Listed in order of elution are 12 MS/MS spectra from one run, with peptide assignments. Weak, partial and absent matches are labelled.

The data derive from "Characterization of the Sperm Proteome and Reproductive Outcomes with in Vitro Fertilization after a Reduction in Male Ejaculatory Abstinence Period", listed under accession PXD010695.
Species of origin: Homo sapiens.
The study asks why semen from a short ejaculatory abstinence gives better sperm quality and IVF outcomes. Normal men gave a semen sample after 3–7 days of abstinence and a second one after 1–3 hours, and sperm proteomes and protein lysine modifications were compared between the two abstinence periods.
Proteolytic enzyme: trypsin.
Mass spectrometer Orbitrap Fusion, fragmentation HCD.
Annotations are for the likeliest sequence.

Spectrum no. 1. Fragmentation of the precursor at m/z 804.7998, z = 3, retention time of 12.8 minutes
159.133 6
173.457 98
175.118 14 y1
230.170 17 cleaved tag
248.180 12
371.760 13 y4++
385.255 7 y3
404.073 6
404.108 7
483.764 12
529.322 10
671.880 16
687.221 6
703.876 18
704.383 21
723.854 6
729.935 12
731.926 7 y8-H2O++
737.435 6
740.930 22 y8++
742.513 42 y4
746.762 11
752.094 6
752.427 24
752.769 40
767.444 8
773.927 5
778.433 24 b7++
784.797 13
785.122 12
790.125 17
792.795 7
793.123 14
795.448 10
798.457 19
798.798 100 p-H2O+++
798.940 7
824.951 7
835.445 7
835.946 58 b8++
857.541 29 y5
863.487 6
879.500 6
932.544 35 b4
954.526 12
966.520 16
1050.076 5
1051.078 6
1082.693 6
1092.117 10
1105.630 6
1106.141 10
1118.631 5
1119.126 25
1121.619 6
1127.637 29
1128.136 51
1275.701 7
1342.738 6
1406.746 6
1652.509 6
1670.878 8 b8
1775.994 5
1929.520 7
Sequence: [TMT6plex]-TK[TMT6plex]EDEK[TMT6plex]DDK[TMT6plex]PIR, carrying a sodium ion in place of a proton (+21.982 Da) at an undetermined site
Probability correct: 90%
Precursor neutral mass: 2411.378 Da

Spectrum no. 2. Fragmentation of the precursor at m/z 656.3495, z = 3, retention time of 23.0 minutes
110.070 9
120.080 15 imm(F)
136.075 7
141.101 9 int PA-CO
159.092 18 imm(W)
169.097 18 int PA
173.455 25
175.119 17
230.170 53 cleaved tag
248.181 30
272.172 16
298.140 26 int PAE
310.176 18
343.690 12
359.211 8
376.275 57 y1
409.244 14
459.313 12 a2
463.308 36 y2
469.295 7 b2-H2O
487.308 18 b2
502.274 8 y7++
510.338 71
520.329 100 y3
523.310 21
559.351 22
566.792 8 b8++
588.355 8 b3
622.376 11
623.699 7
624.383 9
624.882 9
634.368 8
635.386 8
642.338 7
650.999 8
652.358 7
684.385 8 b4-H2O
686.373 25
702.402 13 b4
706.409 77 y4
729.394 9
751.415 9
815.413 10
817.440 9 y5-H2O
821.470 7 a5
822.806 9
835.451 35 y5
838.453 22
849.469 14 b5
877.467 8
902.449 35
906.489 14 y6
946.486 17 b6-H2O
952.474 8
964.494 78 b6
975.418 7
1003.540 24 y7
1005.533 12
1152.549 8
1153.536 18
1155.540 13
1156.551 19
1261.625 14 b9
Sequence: EK[TMT6plex]TNFDPAEWGSK[TMT6plex]
Probability correct: 99%
Chemical formula: C83[13C]8H137N19[15N]2O27; Mass error: +3.3 ppm; Precursor neutral mass: 1966.027 Da

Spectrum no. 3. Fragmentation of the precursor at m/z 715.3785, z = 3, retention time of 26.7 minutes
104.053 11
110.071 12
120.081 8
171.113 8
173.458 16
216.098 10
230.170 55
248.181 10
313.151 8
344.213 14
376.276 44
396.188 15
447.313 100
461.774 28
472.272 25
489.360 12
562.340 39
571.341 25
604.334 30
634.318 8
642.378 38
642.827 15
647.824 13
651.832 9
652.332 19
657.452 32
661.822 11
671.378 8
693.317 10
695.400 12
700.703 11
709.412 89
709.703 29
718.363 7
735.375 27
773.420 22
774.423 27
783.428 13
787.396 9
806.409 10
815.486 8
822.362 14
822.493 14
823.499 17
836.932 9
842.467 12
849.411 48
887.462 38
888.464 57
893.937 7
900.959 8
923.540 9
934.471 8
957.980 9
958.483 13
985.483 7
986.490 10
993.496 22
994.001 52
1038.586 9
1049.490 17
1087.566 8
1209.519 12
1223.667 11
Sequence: not identified
Precursor neutral mass: 2143.114 Da

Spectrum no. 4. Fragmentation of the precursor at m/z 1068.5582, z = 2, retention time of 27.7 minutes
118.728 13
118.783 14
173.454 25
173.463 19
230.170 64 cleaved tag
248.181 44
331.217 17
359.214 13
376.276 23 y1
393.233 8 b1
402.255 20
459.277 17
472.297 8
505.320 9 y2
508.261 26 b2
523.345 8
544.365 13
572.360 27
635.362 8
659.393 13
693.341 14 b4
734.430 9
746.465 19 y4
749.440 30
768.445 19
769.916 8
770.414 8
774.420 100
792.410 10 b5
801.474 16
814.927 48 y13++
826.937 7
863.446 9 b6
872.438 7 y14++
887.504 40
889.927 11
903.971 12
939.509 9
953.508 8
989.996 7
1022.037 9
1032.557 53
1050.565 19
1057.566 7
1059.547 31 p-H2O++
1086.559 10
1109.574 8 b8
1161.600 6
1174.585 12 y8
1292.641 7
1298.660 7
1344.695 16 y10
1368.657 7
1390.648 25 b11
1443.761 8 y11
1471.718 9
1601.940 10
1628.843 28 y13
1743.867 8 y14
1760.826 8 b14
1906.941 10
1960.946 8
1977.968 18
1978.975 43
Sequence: [TMT6plex]-YDGQVAVFGSDLQEK[TMT6plex] and a sodium ion in place of a proton (+21.982 Da), position not fixed by the fragments
Probability correct: 90%
Precursor neutral mass: 2135.102 Da

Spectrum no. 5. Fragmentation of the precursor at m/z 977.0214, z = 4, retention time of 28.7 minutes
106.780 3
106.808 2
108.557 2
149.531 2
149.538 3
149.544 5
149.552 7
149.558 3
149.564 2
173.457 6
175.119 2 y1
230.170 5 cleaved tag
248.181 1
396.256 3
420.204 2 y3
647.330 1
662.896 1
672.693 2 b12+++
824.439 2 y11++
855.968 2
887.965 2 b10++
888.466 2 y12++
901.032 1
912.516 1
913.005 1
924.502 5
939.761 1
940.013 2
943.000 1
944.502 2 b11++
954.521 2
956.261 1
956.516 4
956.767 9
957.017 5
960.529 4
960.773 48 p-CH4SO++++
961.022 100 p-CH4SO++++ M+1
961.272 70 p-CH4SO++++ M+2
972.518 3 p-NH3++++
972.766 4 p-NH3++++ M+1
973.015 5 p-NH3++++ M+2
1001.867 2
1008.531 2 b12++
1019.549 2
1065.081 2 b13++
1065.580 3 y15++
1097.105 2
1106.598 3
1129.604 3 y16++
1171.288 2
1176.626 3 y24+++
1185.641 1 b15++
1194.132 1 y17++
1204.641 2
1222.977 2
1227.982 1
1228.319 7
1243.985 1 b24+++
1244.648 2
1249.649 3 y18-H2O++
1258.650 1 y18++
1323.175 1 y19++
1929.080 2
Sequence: [TMT6plex]-M[Oxidation]HQFLK[TMT6plex]EEEQLQLQLLEQEEK[TMT6plex]ENMR with an M+1 precursor
Probability correct: 90%
Chemical formula: C161[13C]12H282N41[15N]3O53S2; Precursor neutral mass: 3904.056 Da (M+1 peak)

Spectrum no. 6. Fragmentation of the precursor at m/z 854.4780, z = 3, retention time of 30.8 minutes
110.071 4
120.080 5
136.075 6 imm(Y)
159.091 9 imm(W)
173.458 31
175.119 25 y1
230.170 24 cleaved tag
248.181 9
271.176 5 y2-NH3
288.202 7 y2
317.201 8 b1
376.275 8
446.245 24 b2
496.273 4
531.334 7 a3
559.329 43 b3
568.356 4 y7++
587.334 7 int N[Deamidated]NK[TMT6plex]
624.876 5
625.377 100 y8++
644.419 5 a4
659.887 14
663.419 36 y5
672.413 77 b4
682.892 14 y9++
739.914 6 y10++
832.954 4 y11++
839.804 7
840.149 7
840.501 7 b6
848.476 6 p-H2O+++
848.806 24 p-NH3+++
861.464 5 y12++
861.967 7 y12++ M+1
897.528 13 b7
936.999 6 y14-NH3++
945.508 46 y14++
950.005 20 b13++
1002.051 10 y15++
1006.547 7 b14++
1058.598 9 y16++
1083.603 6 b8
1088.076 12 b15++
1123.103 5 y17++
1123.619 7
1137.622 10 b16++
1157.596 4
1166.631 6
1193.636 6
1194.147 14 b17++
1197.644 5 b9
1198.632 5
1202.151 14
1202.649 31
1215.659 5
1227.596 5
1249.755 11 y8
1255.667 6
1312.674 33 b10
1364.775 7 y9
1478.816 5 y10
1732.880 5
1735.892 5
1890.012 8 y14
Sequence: [TMT6plex]-SELLPAGWNN[Deamidated]NK[TMT6plex]DLYVLR
Probability correct: 99%
Chemical formula: C111[13C]8H187N27[15N]2O33; Mass error: +2.6 ppm; Precursor neutral mass: 2560.412 Da

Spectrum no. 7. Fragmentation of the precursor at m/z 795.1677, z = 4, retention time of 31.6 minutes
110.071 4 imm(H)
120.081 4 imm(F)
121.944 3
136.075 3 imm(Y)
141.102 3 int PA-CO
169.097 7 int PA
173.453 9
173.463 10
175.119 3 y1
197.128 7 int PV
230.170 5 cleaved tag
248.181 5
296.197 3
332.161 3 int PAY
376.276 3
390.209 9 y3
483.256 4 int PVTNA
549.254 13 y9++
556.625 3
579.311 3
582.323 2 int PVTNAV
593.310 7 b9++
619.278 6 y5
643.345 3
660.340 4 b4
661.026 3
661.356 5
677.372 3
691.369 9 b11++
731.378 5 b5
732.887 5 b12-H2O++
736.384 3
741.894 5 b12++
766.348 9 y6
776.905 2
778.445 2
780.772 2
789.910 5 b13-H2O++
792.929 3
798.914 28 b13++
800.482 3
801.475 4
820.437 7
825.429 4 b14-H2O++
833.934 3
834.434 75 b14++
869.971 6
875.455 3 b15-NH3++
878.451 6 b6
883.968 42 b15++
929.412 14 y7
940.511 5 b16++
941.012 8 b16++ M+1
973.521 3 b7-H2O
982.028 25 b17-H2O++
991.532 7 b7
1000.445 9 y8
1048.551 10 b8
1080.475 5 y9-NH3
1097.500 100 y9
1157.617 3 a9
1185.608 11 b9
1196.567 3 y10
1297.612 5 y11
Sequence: [TMT6plex]-ETAEAFLGHPVTNAVITVPAYFNDSQR with an M+1 precursor
Probability correct: 90%
Chemical formula: C140[13C]4H219N36[15N]O44; Precursor neutral mass: 3176.642 Da (M+1 peak)

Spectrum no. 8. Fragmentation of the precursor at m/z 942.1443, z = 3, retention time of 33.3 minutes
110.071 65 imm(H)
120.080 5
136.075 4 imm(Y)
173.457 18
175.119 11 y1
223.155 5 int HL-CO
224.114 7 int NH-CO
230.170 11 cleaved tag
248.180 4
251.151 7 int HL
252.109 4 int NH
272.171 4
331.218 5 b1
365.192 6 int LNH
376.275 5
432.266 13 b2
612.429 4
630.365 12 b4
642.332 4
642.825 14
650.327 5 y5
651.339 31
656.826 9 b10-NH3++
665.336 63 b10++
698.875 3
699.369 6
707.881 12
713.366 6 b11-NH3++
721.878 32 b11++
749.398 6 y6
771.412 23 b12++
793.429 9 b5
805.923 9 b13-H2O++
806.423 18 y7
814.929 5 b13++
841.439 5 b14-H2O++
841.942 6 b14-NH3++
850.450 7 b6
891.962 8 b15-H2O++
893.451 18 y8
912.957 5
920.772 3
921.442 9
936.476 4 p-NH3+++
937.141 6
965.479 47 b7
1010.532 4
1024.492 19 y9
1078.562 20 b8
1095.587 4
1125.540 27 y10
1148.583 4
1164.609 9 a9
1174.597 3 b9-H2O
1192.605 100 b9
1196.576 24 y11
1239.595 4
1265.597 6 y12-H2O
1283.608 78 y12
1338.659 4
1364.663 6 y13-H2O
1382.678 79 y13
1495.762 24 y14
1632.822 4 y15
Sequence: [TMT6plex]-TTPTYGDLNHLVSATMSGVTTC[Carbamidomethyl]LR
Probability correct: 99%
Chemical formula: C117[13C]4H199N32[15N]O40S2; Mass error: +0.4 ppm; Precursor neutral mass: 2823.411 Da

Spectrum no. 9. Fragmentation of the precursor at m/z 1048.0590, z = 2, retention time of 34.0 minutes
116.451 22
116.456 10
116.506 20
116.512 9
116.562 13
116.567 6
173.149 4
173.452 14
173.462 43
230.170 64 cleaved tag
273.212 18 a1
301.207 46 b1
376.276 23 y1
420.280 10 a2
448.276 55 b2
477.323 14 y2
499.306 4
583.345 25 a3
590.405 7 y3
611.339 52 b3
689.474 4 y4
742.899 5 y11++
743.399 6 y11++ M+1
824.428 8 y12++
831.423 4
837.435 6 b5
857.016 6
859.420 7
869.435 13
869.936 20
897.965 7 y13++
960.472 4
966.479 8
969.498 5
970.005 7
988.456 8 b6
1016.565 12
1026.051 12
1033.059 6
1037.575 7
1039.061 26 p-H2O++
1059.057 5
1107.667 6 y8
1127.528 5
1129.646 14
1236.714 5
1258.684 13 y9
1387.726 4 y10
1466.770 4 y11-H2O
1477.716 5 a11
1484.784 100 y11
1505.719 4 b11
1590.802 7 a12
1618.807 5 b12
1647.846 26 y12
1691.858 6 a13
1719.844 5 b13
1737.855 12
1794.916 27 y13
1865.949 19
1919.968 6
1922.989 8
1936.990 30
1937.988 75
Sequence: [TMT6plex]-AFYPEEISSMVLTK[TMT6plex] with a sodium ion in place of a proton (+21.982 Da); the site is not settled
Probability correct: 90%
Precursor neutral mass: 2094.103 Da

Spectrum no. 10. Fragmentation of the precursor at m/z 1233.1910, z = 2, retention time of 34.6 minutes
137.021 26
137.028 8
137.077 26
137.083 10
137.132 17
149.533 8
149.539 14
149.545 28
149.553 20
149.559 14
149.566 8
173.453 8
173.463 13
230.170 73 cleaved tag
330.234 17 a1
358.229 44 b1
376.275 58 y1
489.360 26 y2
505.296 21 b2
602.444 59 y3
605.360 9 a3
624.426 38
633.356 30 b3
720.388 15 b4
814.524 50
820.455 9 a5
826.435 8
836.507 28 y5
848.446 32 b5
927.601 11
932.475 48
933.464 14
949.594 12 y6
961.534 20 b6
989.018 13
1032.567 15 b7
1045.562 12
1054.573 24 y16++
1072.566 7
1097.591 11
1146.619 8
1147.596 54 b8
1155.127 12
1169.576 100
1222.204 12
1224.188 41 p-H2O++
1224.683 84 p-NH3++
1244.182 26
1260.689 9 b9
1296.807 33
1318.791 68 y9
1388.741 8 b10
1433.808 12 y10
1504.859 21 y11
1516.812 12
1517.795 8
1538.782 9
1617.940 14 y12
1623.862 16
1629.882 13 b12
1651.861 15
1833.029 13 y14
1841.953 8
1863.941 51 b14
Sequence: [TMT6plex]-QFQSQLADLQQLPDILK[TMT6plex], carrying a sodium ion in place of a proton (+21.982 Da) at an undetermined site
Probability correct: 90%
Precursor neutral mass: 2464.367 Da

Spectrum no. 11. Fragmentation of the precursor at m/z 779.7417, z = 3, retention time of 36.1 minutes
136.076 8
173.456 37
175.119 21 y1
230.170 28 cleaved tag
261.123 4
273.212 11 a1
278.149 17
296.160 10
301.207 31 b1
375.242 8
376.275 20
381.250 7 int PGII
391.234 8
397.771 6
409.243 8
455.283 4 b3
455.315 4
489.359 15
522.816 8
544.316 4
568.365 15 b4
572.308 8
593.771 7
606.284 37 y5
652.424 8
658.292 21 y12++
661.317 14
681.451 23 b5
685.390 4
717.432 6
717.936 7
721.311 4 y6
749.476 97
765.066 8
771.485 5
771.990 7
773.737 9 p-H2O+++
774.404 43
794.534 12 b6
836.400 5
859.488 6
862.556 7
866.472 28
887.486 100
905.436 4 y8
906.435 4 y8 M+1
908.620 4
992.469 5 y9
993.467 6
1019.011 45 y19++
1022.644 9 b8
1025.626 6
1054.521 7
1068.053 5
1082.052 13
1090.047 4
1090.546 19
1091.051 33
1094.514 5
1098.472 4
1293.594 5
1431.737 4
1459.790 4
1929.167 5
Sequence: [TMT6plex]-APGIILLDEATSALDTSNER with a sodium ion in place of a proton (+21.982 Da); the site is not settled
Probability correct: 90%
Precursor neutral mass: 2336.203 Da

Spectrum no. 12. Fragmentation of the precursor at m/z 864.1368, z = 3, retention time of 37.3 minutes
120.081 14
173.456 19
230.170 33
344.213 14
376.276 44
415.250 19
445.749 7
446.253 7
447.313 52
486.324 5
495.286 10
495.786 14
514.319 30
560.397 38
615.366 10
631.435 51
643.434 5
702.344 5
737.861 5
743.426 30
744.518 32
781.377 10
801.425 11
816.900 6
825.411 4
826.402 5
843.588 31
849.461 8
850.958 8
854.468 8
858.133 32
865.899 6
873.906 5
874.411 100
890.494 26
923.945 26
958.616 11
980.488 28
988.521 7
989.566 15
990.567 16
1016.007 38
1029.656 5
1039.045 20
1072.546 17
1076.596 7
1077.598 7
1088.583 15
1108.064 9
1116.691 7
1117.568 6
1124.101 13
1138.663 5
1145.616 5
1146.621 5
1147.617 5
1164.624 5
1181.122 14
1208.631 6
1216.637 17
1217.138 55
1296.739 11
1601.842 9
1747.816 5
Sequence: unassigned
Precursor neutral mass: 2589.389 Da